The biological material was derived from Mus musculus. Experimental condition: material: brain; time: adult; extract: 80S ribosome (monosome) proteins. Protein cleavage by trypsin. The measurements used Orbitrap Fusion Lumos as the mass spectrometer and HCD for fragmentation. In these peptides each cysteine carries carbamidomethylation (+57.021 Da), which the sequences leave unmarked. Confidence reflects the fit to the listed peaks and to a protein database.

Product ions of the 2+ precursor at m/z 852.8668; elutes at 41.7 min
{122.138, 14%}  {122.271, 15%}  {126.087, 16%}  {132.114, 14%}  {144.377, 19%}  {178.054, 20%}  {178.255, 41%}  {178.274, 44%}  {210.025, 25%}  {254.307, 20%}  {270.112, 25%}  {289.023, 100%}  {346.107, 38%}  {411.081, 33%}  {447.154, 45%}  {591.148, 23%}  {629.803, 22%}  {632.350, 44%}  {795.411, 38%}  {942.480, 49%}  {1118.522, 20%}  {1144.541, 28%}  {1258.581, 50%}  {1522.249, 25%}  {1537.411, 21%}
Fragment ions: y10 at 1258.581, y7 at 942.480, b4 at 447.154, y5 at 632.350, y6 at 795.411, b3 at 346.107, y9 at 1144.541
Proposed peptide: [+42.0106]-GDMTNSDFYSKNQR, 90%
PTMs: acetylation on the N-terminus | Molecular formula: C70H105N21O27S | Calculated monoisotopic mass: 1703.7209 Da | Error: -1.1 ppm | Share of listed intensity explained: 37% | Bond coverage: 6 of 13 | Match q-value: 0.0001 | Precursor neutral mass: 1703.719 Da | Residues the ladder does not order: G1-M3, S6-D7, S10-R14